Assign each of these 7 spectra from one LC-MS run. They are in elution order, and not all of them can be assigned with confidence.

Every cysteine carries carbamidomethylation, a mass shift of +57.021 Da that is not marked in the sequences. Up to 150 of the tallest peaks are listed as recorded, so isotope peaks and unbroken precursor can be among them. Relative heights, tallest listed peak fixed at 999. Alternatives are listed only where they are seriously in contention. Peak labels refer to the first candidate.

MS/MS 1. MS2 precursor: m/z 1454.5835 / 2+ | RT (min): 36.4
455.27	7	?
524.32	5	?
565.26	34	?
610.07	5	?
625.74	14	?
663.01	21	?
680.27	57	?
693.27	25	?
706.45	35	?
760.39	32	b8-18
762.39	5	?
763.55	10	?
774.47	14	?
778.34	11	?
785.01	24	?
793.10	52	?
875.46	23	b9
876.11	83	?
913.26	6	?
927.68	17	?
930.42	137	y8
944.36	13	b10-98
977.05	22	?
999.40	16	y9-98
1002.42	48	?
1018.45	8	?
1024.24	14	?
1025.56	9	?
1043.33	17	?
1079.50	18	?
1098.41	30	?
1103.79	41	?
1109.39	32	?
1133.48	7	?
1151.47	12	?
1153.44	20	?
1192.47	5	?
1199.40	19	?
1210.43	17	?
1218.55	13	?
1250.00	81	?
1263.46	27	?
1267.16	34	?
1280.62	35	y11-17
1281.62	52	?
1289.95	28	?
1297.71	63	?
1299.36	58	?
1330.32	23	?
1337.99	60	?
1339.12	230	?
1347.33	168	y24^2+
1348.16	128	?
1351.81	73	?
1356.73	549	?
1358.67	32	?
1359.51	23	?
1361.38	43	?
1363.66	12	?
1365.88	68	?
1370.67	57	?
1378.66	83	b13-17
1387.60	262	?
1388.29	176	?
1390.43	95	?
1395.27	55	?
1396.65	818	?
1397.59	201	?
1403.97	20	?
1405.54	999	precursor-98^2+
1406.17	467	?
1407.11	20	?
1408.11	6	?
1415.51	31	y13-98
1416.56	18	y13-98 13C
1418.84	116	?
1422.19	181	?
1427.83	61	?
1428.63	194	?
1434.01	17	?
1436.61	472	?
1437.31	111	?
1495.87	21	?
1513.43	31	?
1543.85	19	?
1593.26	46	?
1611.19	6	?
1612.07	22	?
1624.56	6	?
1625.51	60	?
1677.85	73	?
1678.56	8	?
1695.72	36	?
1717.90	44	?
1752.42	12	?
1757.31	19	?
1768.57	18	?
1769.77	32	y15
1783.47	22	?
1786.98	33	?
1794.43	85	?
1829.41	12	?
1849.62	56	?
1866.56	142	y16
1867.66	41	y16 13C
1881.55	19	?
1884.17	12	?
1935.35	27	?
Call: VDSSTNSSPS[+79.9663]PQQSESLS[+79.9663]PAHTSDFR (0.80); alternatively VDSSTNSS[+79.9663]PSPQQSESLS[+79.9663]PAHTSDFR (0.10)
The site of the modification is ambiguous.

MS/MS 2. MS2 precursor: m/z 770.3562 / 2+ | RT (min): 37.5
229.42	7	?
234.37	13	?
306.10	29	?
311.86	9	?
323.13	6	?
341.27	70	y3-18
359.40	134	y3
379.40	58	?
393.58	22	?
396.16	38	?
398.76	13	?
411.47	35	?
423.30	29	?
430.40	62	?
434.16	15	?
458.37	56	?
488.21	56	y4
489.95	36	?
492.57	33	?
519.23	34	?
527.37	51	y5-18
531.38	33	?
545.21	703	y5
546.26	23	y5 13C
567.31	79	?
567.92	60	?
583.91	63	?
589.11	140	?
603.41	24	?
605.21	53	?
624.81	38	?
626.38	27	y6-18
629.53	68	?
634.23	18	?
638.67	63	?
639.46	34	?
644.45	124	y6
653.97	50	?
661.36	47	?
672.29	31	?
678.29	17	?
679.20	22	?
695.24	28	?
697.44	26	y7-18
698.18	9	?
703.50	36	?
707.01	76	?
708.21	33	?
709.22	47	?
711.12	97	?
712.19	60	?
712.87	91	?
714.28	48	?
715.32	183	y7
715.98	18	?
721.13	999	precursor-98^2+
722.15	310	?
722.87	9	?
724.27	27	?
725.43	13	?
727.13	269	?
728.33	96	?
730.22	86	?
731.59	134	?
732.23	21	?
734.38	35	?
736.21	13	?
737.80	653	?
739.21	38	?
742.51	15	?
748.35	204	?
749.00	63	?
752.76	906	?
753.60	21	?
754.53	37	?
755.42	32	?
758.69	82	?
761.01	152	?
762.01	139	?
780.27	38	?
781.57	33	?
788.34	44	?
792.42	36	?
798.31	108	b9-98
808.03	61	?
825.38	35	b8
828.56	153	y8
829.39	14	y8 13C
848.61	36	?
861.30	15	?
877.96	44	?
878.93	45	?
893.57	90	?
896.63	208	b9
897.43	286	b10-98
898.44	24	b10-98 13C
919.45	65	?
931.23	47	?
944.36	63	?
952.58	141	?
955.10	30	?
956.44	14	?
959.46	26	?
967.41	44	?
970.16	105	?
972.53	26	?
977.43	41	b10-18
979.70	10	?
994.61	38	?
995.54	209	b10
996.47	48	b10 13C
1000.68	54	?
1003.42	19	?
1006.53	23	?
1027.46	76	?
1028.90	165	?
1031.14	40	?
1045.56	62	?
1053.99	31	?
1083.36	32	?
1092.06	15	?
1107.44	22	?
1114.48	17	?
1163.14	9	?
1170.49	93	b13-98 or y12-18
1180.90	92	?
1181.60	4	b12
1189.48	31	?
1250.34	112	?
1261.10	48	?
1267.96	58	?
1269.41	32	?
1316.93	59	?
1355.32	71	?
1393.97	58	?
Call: LAS[+79.9663]GSSELAVGESPR (0.60); alternatively LASGS[+79.9663]SELAVGESPR (0.20); alternatively LASGSS[+79.9663]ELAVGESPR (0.20)
The site of the modification is ambiguous.

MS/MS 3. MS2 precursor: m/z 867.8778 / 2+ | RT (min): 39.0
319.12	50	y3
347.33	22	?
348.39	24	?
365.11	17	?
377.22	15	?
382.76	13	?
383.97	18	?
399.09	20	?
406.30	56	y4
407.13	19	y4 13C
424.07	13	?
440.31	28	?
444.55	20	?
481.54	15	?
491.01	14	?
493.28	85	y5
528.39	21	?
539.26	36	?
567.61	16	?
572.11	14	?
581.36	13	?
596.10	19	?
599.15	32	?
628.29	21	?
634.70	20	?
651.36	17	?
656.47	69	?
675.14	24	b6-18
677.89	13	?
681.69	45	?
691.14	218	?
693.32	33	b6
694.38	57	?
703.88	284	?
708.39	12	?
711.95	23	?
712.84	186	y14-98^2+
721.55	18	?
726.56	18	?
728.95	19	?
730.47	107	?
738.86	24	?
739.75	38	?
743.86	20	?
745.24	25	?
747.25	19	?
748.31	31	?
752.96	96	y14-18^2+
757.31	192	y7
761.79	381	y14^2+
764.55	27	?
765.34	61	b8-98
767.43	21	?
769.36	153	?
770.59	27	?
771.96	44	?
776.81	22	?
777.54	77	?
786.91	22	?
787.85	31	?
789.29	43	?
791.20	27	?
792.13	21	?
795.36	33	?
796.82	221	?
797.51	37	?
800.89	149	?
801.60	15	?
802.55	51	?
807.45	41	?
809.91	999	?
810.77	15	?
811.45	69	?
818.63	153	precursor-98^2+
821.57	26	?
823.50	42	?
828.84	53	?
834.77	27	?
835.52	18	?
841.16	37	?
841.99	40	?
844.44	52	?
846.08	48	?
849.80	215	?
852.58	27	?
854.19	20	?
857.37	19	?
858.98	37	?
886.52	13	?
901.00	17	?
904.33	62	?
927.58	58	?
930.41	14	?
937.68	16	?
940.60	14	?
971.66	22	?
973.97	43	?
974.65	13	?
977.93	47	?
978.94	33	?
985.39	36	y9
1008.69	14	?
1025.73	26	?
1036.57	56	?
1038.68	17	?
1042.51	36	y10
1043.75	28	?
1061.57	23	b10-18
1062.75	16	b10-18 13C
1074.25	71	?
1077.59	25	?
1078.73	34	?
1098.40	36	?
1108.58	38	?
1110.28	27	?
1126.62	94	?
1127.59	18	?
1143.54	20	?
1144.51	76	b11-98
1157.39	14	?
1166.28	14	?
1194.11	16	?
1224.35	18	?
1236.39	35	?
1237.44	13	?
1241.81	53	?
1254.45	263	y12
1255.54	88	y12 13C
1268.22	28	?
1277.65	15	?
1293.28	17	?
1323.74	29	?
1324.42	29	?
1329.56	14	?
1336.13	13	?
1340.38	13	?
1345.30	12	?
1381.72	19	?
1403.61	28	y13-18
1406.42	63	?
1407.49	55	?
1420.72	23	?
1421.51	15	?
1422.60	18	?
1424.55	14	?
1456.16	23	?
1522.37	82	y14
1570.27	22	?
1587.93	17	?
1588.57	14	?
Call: IVTS[+79.9663]PDGLDTYSSGDK (0.90); alternatively IVT[+79.9663]SPDGLDTYSSGDK (0.10)
The site of the modification is ambiguous.
Intensity explained: 26%

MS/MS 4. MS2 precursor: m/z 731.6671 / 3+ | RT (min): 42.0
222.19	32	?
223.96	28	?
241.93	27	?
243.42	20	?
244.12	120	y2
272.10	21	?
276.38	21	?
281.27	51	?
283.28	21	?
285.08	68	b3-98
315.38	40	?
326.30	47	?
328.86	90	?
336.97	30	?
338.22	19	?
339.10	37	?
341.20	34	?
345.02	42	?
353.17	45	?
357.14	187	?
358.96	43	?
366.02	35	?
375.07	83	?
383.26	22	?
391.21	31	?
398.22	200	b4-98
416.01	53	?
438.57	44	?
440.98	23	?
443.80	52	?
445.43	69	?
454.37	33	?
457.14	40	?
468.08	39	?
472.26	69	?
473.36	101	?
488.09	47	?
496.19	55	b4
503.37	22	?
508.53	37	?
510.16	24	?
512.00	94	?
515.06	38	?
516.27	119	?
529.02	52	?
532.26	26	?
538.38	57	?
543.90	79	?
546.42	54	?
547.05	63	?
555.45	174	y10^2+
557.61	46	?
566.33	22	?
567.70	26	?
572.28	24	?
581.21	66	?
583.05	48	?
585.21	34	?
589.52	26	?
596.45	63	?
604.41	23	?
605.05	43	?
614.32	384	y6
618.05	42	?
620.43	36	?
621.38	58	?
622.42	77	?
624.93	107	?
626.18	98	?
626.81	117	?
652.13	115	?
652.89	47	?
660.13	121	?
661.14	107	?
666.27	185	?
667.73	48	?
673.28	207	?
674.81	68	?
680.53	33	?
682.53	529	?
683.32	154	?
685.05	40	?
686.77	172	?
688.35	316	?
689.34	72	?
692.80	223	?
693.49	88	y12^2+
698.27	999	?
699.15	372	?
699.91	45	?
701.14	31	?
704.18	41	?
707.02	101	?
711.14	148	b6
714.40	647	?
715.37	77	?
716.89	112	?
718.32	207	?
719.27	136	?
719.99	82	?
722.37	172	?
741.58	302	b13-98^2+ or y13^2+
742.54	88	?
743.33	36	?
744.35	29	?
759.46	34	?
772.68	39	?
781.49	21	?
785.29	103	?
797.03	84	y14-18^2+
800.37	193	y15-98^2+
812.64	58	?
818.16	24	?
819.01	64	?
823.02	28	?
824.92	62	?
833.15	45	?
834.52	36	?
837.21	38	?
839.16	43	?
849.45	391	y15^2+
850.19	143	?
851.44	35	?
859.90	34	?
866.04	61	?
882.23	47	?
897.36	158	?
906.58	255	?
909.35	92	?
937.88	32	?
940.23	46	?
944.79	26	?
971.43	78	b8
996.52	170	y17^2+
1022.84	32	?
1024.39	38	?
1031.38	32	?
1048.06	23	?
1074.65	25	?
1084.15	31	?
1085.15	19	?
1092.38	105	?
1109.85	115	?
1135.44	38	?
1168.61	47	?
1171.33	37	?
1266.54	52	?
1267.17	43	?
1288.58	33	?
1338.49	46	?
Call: SNT[+79.9663]ISKPYIS[+79.9663]NTLPSDAPK (0.50); alternatively S[+79.9663]NTISKPYIS[+79.9663]NTLPSDAPK (0.30); alternatively SNT[+79.9663]ISKPYISNT[+79.9663]LPSDAPK (0.05)
The site of the modification is ambiguous.

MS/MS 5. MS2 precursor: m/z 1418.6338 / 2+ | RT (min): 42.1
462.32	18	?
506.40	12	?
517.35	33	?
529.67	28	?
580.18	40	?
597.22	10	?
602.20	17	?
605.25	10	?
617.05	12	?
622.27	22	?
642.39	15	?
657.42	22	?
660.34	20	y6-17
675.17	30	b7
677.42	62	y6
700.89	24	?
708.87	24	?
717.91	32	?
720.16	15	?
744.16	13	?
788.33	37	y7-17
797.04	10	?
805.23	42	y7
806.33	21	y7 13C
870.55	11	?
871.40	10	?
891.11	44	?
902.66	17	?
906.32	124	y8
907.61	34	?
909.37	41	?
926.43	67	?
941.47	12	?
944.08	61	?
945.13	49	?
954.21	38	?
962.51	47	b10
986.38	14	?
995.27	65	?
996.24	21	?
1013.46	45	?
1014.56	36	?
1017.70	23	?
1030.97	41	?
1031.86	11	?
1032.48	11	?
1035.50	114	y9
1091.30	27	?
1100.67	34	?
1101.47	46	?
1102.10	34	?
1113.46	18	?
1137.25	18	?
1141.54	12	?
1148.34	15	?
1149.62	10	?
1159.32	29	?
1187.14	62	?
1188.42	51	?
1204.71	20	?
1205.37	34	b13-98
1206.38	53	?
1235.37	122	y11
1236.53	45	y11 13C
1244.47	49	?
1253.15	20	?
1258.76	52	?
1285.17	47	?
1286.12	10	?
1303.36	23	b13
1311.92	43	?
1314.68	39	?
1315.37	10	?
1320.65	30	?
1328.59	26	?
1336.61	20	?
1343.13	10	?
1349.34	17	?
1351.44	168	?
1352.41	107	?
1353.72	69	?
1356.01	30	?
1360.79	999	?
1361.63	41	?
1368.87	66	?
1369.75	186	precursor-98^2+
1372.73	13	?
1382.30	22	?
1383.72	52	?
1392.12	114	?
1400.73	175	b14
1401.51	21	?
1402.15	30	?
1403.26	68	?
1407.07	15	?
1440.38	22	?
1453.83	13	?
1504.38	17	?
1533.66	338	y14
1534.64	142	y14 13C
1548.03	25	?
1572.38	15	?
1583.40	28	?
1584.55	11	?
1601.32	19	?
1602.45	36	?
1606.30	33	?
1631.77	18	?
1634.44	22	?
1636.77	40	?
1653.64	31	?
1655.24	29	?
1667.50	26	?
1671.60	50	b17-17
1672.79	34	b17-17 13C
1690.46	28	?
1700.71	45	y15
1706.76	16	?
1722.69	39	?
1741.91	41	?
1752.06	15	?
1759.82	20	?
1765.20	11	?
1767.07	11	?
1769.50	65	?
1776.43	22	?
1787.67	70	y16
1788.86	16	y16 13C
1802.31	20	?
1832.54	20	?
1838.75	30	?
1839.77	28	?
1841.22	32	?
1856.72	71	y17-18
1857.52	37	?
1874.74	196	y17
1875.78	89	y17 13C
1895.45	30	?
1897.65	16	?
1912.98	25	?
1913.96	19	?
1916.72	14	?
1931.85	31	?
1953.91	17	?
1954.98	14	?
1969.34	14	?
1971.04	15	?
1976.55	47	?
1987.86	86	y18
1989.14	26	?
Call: SQSSEGVSSLSSS[+79.9663]PSNSLETQSQSLSR (0.90)
Intensity explained: 32%

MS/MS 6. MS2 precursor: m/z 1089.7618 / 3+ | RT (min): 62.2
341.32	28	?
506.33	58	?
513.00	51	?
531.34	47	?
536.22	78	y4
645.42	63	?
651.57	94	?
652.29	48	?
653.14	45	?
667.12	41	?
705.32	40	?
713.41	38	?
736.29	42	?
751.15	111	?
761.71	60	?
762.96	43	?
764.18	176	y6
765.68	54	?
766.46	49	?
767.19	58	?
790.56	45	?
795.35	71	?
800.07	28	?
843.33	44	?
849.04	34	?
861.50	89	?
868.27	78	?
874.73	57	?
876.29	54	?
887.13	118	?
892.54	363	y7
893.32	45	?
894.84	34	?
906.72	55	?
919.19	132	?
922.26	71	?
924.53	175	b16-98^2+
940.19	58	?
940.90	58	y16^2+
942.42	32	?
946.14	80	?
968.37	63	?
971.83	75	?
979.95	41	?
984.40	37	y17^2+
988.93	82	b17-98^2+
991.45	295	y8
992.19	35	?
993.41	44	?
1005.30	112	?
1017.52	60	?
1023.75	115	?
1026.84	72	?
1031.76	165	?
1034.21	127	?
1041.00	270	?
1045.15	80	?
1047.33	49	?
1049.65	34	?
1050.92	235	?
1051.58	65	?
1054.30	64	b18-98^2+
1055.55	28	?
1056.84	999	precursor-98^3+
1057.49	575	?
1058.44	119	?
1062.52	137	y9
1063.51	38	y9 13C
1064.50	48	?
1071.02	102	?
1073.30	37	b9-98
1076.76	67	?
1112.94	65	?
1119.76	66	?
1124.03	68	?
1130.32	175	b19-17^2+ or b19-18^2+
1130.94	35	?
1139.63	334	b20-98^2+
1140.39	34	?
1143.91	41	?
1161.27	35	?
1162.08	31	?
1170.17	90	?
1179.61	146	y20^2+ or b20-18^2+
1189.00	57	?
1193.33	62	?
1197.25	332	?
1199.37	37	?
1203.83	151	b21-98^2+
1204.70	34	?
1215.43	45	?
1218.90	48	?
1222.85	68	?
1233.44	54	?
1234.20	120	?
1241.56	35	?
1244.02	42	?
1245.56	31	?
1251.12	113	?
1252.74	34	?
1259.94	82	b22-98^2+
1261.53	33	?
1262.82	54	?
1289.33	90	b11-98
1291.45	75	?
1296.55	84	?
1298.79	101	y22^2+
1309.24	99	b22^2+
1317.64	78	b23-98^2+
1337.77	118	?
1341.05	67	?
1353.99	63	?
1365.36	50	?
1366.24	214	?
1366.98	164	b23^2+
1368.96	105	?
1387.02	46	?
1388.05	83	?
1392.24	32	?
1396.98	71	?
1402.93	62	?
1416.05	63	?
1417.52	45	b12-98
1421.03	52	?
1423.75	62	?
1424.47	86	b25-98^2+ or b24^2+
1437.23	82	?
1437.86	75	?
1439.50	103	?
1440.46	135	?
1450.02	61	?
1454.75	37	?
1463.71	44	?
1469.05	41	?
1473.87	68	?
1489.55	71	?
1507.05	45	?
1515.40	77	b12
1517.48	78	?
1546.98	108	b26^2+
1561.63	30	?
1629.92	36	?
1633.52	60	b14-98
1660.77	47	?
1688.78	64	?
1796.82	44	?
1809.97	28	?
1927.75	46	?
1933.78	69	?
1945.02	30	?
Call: SECS[+79.9663]QAS[+79.9663]CTESKSEVDEMAVQLDDVFR (0.35); alternatively S[+79.9663]ECSQAS[+79.9663]CTESKSEVDEMAVQLDDVFR (0.20); alternatively S[+79.9663]ECS[+79.9663]QASCTESKSEVDEMAVQLDDVFR (0.15); alternatively SECS[+79.9663]QASCT[+79.9663]ESKSEVDEMAVQLDDVFR (0.05)
The site of the modification is ambiguous.

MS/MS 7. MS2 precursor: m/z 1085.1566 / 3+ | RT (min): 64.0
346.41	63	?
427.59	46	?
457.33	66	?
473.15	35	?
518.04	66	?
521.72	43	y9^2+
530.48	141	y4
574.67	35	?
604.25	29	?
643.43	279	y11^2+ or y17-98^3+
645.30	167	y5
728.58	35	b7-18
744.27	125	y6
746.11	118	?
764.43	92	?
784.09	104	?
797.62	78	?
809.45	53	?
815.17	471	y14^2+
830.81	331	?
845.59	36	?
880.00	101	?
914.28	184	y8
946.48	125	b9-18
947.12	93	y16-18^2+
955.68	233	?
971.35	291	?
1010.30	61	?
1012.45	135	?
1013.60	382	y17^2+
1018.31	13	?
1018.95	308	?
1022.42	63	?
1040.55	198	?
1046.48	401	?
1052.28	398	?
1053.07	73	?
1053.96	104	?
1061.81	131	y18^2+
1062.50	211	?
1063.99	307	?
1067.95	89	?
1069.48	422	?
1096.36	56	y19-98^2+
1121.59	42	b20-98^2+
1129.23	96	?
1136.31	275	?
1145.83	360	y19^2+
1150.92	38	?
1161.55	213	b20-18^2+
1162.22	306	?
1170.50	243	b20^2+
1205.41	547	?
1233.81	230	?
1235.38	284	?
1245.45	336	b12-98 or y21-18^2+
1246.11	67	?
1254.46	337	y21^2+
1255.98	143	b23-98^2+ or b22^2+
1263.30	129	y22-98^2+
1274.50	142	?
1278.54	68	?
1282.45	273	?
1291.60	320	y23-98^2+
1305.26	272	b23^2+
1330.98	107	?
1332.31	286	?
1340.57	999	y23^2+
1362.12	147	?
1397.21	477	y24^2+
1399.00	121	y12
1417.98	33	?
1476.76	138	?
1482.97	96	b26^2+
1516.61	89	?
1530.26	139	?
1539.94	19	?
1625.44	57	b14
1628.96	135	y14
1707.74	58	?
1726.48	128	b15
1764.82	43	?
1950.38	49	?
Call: VTFLIGDSMS[+79.9663]PDS[+79.9663]DTELRSQAVVDQINR (0.98)
Intensity explained: 45%

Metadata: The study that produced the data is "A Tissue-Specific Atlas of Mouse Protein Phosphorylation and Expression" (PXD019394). Sample from Mus musculus. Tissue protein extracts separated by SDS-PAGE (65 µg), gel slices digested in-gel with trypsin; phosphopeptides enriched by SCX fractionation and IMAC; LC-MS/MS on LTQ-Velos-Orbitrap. Sample conditions: run type: fraction series; material: testis; extract: phosphopeptides, SCX-IMAC enrichment; fraction: 4. Protease used: trypsin. The technique used to fragment the peptides was CID. Fragment tolerance: 0.5 m/z.